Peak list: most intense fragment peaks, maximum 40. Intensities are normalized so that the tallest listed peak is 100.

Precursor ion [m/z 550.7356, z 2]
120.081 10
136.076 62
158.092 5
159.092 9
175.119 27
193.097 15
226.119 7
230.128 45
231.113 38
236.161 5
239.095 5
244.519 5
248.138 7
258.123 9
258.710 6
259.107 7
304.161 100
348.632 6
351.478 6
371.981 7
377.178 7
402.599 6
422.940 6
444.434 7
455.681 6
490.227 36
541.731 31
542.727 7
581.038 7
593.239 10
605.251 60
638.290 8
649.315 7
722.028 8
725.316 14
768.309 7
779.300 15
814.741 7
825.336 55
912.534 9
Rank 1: QFGYDADER
Reliability: almost certain
Other possibilities: n/a
PTMs: none
Formula: C47H65N13O18
Calculated monoisotopic mass: 1099.4571 Da
Precursor error: -0.4 ppm
Share of listed intensity explained: 63%
Bond coverage: 6 of 8
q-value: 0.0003
Residues the ladder does not order: Q1-F2, A6-D7
Ions assigned: 120.08 (imm. F); 136.08 (imm. Y); 158.09 (y1-NH3); 175.12 (y1); 248.14 (a2); 258.12 (b2-H2O); 259.11 (b2-NH3); 304.16 (y2); 490.23 (y4); 541.73 (p-H2O^2); 593.24 (b5-H2O); 605.25 (y5); 768.31 (y6); 779.30 (b7-H2O); 825.34 (y7)

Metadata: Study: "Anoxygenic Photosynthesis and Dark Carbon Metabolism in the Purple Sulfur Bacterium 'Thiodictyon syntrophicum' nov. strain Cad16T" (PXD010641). The sample originates from Candidatus Thiodictyon syntrophicum str. Cad16. Purple sulfur bacterium str. Cad16T cultures were incubated in dialysis bags in the Lake Cadagno chemocline for three months. Samples were taken during day (light) and night (dark) to compare the proteome by label-free quantitative proteomics. Sample conditions: strain: Cad16T; genome: GCA_002813775.1; material: cells from in situ dialysis bag culture; medium: autotrophic Pfennig's medium II; setting: Lake Cadagno chemocline, in situ. Cleavage enzyme: trypsin. Acquisition: HCD on Q Exactive.